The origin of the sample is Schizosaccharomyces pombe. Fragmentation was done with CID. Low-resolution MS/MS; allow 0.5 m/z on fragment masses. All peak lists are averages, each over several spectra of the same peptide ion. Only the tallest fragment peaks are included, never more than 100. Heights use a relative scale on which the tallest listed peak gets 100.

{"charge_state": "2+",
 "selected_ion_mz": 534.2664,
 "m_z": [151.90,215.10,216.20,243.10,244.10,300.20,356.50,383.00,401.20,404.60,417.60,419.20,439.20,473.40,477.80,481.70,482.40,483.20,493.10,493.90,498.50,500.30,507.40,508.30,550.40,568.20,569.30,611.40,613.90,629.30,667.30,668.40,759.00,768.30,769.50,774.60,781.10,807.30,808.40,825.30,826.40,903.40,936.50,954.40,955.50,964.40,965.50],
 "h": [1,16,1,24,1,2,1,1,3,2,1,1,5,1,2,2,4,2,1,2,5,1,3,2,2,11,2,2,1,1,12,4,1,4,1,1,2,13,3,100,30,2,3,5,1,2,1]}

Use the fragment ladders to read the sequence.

Precursor record: m/z 534.2664 | charge 2+ | neutral mass 1066.518 Da.

Beginning at water plus a proton (19.018), read the y ions from the C-terminus:
y? 439.20: +420.18 = unidentified residues
y? 568.20: +129.00 = E
y? 667.30: +99.10 = V
y? 768.30: +101.00 = T
y? 825.30: +57.00 = G
y? 954.40: +129.10 = E
Subtract the last y ion from the whole peptide (MH+): 113.13 = L/I

In the b series, reading runs from the N-terminus and begins at a proton (1.007):
b2 243.10: +242.09 = possibly E + L/I, or K/Q + N
b4 401.20: +158.10 = possibly A + S, or G + T

Together the steps give LEGTVE(420.18 Da), with each open stretch written as its mass. I and L are not distinguished.

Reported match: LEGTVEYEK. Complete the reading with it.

- YEK: calculated 420.201, observed 420.18
Whole peptide: calculated 1066.518 Da, measured 1066.518.

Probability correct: 0.99
Fragment assignments: 439.20 y3, 568.20 y4, 667.30 y5, 768.30 y6, 825.30 y7, 954.40 y8, 243.10 b2, 401.20 b4, 807.30 y7-18, 936.50 y8-18, 215.10 a2, 569.30 y4 iso1, 668.40 y5 iso1, 826.40 y7 iso1, 955.50 y8 iso1